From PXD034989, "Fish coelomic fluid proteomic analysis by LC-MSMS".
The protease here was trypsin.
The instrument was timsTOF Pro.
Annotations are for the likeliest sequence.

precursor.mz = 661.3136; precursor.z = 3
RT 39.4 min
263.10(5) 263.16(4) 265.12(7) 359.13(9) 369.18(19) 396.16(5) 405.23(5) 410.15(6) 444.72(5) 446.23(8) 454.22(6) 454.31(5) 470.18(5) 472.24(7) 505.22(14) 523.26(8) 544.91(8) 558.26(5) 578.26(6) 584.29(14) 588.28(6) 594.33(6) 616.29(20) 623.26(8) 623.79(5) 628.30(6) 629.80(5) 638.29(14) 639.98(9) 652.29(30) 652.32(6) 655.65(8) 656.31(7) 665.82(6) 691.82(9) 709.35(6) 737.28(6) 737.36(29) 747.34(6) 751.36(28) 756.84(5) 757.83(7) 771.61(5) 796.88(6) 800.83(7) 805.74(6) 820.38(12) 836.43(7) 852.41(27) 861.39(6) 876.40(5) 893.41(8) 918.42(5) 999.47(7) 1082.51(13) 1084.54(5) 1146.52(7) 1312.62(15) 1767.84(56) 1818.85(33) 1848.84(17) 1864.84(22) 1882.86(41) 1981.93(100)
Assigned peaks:
369.18	b6^2+
396.16	internal M[Oxidation]FT
454.22	b4-H2O
472.24	b4
505.22	y4
523.26	internal KEQH
616.29	b10^2+
628.30	y15^3+
639.98	prec-CH4SO^3+
652.29	y5
655.65	prec-NH3^3+
665.82	b11^2+
691.82	y11^2+
737.36	b6
747.34	y12-NH3^2+
751.36	y6
796.88	b13^2+
820.38	y13^2+
836.43	b7
852.41	y7
861.39	b14^2+
918.42	b15^2+
999.47	y8
1082.51	y9-CH4SO
1146.52	y9
1312.62	b11-H2O
1767.84	y14
1818.85	y15-CH4SO
1864.84	y15-H2O
1882.86	y15
1981.93	prec
Peptide call: VDKEQHVM[Oxidation]FTVFDENK
Estimated probability: 99%
PTMs: oxidation on M8 | Elemental formula: C87H132N22O29S | Calculated mass: 1980.9251 Da | Mass error: -3.1 ppm | Backbone bonds with an ion: 15 of 15 | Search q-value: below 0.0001 | Observed mass: 1980.919 Da | Order not fixed by the main ion series: none